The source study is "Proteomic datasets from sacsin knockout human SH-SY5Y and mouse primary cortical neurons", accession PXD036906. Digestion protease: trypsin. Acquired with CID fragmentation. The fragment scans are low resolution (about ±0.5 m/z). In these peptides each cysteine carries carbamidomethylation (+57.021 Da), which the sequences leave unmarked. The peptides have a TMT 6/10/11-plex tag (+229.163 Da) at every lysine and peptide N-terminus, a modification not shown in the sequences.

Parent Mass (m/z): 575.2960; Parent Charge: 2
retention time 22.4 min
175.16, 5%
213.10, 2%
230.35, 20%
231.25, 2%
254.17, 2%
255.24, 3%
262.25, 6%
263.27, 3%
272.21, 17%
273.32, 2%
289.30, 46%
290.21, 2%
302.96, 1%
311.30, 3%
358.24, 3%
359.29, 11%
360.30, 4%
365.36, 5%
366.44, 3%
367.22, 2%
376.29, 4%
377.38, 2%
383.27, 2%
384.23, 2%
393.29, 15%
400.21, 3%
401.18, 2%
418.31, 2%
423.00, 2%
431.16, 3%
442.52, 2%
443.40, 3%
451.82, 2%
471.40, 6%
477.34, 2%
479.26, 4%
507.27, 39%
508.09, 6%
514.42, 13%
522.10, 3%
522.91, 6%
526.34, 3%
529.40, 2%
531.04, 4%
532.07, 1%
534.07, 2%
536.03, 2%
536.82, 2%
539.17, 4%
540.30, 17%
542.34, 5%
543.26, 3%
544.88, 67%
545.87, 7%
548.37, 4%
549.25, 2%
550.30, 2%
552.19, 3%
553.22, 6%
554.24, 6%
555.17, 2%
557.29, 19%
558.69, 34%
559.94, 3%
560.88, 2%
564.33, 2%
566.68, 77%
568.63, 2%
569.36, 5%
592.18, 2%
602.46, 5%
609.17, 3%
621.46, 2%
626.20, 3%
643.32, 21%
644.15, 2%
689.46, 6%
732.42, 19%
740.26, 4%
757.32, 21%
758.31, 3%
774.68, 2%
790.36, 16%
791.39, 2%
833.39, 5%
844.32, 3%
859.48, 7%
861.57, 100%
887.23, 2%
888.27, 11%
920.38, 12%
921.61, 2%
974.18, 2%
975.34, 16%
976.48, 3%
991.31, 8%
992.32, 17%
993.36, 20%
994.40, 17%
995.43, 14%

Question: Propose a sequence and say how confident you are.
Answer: YNPQENR
Confidence in the match: secure, 99%

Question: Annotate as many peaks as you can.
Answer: {"175.16": "y1", "272.21": "y2-NH3", "289.30": "y2", "365.36": "a1", "393.29": "b1", "400.21": "y3-H2O", "418.31": "y3", "479.26": "a2", "507.27": "b2", "508.09": "b2 13C", "566.68": "precursor-H2O++", "643.32": "y5", "644.15": "y5 13C", "732.42": "b4", "757.32": "y6", "758.31": "y6 13C", "861.57": "b5", "975.34": "b6", "976.48": "b6 13C"}

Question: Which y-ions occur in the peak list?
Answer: y1, y2, y3, y5 and y6.

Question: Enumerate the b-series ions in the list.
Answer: b1, b2, b4, b5 and b6.

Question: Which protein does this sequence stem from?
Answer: Kelch-like protein 20 (Klhl20, Q8VCK5), residues 475 to 481.

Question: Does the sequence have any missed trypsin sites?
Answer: Zero.